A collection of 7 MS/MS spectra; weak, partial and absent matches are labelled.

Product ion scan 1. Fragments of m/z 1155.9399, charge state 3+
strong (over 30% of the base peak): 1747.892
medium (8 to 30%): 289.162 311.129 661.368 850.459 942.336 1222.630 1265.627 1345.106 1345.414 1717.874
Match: PTREEITYFGAGPALLPTDVLETAAQALIDYK isolated at M+2 (60%)
Ion assignments:
y(7) 850.46
y(11) 1222.63
b(11) 1265.63
y(16) 1747.89

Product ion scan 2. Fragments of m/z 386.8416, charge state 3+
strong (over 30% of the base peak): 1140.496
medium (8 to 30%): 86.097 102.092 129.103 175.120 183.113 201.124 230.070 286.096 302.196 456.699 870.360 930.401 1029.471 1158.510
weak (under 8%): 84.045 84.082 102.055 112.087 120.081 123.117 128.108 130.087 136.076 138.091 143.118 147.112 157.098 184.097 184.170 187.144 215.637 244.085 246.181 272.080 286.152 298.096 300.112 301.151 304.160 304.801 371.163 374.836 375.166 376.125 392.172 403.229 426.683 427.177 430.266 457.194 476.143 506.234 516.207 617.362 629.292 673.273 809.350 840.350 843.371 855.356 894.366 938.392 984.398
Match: no reliable match

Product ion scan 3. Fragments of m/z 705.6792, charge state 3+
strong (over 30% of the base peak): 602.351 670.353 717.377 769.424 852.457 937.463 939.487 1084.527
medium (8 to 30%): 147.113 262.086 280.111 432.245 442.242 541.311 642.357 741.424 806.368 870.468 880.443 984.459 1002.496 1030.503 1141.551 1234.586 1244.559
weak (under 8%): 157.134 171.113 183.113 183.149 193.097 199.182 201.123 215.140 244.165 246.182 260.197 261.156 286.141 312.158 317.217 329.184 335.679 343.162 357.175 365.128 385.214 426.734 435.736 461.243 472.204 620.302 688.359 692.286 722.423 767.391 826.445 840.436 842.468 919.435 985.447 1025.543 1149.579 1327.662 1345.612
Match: VRADVEVTC(cam)FGYDGIDAVK isolated at M+1 (99%)
Chemical formula: C92H144N24O31S
Intensity explained: 78%
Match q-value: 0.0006
Source protein: Eukaryotic translation initiation factor 2 subunit alpha (BJF96_g7903, A0A2J8BVP1)
Residues: 187-205
Ion assignments:
y(1) 147.11
GI internal 171.11
VT-H2O internal 183.11
VT internal 201.12
y(2) 246.18
TC(cam) internal 262.09
ADV internal 286.14
y(3) 317.22
b(6)^2 335.68
GIDA internal 357.18
C(cam)FG internal 365.13
b(7)^2 385.21
b(8)-H2O^2 426.73
y(4) 432.25
b(8)^2 435.74
b(4) 442.24
b(5) 541.31
y(6) 602.35
a(6) 642.36
b(6) 670.35
y(7) 717.38
a(7) 741.42
b(7) 769.42
a(8) 842.47
b(8)-H2O 852.46
b(8) 870.47
y(8) 880.44
y(9) 937.46
b(18)^2 984.46
b(9) 1030.50
y(10) 1084.53
b(11) 1234.59
y(11) 1244.56
y(12) 1345.61

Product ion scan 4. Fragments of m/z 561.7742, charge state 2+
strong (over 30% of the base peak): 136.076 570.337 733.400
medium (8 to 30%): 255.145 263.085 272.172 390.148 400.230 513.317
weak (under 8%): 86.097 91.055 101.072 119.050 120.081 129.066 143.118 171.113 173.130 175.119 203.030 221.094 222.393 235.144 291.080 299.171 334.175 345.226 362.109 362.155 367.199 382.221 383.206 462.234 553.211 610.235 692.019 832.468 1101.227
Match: C(pyrocam)FVYGLQPR (75%)
Ion assignments:
imm L/I 86.10
imm Q 101.07
imm F 120.08
imm Y 136.08
GL-CO internal 143.12
GL internal 171.11
y(1) 175.12
YG internal 221.09
y(2)-NH3 255.15
a(2) 263.09
y(2) 272.17
b(2) 291.08
GLQ internal 299.17
YGL internal 334.18
a(3) 362.16
y(6)^2 367.20
y(3)-H2O 382.22
y(3)-NH3 383.21
b(3) 390.15
y(3) 400.23
YGLQ internal 462.23
y(4) 513.32
b(4) 553.21
y(5) 570.34
b(5) 610.24
y(6) 733.40
y(7) 832.47

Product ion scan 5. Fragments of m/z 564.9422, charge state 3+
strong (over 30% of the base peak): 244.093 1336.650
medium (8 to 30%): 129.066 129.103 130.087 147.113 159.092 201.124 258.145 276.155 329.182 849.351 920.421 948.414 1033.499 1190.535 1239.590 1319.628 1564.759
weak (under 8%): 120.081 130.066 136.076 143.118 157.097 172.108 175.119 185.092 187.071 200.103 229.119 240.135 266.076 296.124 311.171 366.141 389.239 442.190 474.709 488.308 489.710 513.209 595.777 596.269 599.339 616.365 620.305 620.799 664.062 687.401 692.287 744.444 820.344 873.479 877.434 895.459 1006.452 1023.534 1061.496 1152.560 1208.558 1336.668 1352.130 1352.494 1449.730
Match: GADIPSEQWAQVIEK + a sodium ion in place of a proton (+21.982 Da) (site open) (90%)
Source protein: alcohol dehydrogenase (BJF96_g4110, A0A2J8CIU0)
Residues: 2-16
Ion assignments:
b(2) 129.07
y(1)-H2O 129.10
y(2)-NH3^2 130.07
y(1)-NH3 130.09
y(1) 147.11
PS-CO internal 157.10
imm W 159.09
AQ-CO internal 172.11
PS internal 185.09
AD internal 187.07
AQ internal 200.10
DI-CO internal 201.12
DI internal 229.12
b(3) 244.09
y(2)-H2O 258.15
y(2) 276.16
y(3) 389.24
y(4) 488.31
y(5)-NH3 599.34
y(5) 616.37
y(10)^2 620.31
y(6) 687.40
b(7) 692.29
b(8) 820.34
y(7) 873.48
y(9) 1152.56
y(10) 1239.59
y(11)-NH3 1319.63
y(11) 1336.65
y(12) 1449.73
y(13) 1564.76

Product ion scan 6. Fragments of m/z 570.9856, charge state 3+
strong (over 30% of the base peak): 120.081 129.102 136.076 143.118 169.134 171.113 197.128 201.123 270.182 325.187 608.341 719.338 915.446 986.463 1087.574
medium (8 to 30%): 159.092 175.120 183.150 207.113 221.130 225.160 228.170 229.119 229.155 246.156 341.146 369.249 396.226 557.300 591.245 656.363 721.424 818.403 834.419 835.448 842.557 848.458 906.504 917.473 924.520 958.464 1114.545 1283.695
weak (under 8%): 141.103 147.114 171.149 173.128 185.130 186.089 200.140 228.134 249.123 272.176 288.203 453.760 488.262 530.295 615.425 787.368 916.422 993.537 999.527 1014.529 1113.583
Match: AVVVKPN(deam)QSYPVQALP (65%); AVVVKPNQ(deam)SYPVQALP (20%)
The doubt is over which residue is modified.
Source protein: Small secreted protein (BJF96_g6691, A0A2J8D9Z8)
Residues: 131-146
Ion assignments for the leading candidate:
imm Y 136.08
a(2) 143.12
b(2) 171.11
y(2) 229.16
b(3) 270.18
PVQ internal 325.19
PN(deam)Q internal 341.15
b(4) 369.25
PVQA internal 396.23
b(9)-H2O^2 453.76
PN(deam)QSY internal 591.25
b(9)-H2O 906.50
b(9) 924.52
b(10) 1087.57
b(12) 1283.70

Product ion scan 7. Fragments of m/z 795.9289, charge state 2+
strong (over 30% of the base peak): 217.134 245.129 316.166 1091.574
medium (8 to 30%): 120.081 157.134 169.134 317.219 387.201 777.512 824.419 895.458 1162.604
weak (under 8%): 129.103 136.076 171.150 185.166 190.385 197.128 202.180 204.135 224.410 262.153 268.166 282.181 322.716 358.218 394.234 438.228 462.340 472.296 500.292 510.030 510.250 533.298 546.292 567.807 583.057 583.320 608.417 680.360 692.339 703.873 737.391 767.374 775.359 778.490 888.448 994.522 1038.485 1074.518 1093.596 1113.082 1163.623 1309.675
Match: none found

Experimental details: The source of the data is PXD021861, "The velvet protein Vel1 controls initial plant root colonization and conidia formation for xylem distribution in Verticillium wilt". Sampled organism(s): Verticillium dahliae JR2. Proteolytic enzyme: trypsin. Which instrument? Q Exactive HF. Processing: isotope clusters collapsed and converted to charge 1; other peaks left as measured.